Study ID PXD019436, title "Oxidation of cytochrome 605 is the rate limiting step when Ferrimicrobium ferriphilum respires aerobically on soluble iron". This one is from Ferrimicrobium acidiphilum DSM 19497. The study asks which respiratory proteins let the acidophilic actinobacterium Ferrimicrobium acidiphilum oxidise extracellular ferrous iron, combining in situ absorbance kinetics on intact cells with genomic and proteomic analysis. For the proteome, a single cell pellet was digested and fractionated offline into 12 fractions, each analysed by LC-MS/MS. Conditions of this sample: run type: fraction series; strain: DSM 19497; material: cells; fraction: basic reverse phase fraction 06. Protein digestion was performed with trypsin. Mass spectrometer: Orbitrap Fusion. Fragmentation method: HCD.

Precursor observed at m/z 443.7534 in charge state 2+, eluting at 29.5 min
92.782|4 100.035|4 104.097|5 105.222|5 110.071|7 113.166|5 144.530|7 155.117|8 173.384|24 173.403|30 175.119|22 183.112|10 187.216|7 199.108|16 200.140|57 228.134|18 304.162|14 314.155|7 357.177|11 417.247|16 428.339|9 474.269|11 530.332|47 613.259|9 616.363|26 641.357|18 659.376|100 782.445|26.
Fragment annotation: 175.119 -> y1 | 200.140 -> a2 | 228.134 -> b2 | 304.162 -> y2 | 357.177 -> b3 | 417.247 -> y3 | 530.332 -> y4 | 641.357 -> y5-H2O | 659.376 -> y5
Proposed peptide: NLELLER (confident, 99%)
Modified residues: none | Calculated monoisotopic mass: 885.4920 Da | Precursor error: +0.3 ppm | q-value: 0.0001 | Protein: Polymerase/histidinol phosphatase N-terminal domain-containing protein (FEAC_09890, A0A0D8FYB4) | Location: 120-126 | Species: Ferrimicrobium acidiphilum